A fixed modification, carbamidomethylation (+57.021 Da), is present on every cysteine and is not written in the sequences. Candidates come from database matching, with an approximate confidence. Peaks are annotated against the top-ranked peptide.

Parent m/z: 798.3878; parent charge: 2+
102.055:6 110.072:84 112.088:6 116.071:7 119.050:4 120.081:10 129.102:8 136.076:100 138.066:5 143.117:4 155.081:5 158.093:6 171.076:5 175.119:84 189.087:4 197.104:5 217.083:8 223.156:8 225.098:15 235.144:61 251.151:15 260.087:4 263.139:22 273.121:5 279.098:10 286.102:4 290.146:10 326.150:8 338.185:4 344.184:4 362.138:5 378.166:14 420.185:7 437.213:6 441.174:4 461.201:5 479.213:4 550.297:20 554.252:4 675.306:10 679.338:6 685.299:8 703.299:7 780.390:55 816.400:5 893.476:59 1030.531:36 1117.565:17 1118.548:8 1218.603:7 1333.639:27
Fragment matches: y1 175.12; y2 290.15; y3 437.21; y4 550.30; y5 679.34; y6 780.39; y7 893.48; y8 1030.53; y9 1117.57; y10 1218.60; y11 1333.64; b2 263.14; b3 378.17; b4 479.21; b6 703.30; b7 816.40; y1-NH3 158.09; y2-NH3 273.12; y3-NH3 420.19; b4-H2O 461.20; b6-H2O 685.30; a2 235.14; a6 675.31; internal TS-H2O 171.08; internal TS 189.09; internal SH-CO 197.10; internal DT 217.08; internal HL-CO 223.16; internal SH 225.10; internal HL 251.15; internal YD 279.10; internal SHL 338.19; internal LTE 344.18; internal DTSH 441.17; immonium E 102.06; immonium H 110.07; immonium R-NH3 112.09; immonium F 120.08; immonium Y 136.08
Candidate: VYDTSHLTELFDR (confident)
Precursor mass error: -1.1 ppm | Share of listed intensity explained: 92% | Protein: Ribosomal silencing factor RsfS (rsfS, Q0KD63) | Measured neutral mass: 1594.761 Da

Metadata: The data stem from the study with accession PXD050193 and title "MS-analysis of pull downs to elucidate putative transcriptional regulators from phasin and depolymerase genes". The sample was sourced from Cupriavidus necator H16. Sample conditions: strain: Re2058/pCB113 (derived from H16); material: promoter pull-down eluate from crude protein extract; medium: mineral salts medium with canola oil and urea; treatment: promoter DNA pull-down. Protease for the digest: trypsin. Measurements were performed with Q Exactive HF as the instrument. Multiply charged fragments may be listed at their singly charged m/z, since the data were charge-deconvoluted.